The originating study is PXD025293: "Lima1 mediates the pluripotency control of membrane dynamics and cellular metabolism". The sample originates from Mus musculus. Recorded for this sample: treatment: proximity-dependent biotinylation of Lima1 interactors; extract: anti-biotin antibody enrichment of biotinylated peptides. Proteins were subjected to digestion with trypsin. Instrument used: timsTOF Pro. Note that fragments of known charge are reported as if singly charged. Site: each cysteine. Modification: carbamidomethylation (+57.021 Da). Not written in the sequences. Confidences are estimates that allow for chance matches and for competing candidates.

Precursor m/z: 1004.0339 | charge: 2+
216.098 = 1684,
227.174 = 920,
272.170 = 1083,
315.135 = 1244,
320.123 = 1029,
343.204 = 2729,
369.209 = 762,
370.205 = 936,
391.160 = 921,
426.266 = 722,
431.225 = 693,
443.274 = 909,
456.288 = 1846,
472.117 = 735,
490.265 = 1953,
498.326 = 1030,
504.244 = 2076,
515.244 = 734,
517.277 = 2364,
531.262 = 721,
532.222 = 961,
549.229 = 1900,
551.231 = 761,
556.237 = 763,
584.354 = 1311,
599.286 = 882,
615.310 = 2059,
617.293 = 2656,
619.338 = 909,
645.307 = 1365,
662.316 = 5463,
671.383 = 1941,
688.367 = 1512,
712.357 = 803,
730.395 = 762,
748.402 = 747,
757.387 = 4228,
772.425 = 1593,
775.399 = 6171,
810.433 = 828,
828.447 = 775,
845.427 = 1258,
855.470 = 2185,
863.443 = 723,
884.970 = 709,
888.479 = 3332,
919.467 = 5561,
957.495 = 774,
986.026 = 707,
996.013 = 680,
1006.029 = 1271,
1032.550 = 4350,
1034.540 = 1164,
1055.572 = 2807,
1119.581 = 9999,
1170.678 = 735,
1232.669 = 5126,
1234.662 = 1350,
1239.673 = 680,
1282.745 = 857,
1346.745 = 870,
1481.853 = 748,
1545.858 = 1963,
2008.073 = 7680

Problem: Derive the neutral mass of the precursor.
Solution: From (m/z − 1.00728) × 2 we get 2006.053 Da.

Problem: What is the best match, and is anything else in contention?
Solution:
1. FGDAASLLLSLM[+15.9949]TSQIAPR (0.99)

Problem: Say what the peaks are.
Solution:
| m/z | ion |
|---|---|
| 272.170 | y2 |
| 343.204 | y3 |
| 456.288 | y4 |
| 584.354 | y5 |
| 671.383 | y6 |
| 772.425 | y7 |
| 919.467 | y8 |
| 1032.550 | y9 |
| 1119.581 | y10 |
| 1232.669 | y11 |
| 1545.858 | y14 |
| 320.123 | b3 |
| 391.160 | b4 |
| 549.229 | b6 |
| 662.316 | b7 |
| 775.399 | b8 |
| 888.479 | b9 |
| 855.470 | y8-CH4SO |
| 757.387 | b8-H2O |
| 957.495 | b10-H2O |
| 216.098 | SQ internal |
| 227.174 | LL internal |

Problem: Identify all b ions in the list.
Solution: b3, b4, b6, b7, b8 and b9.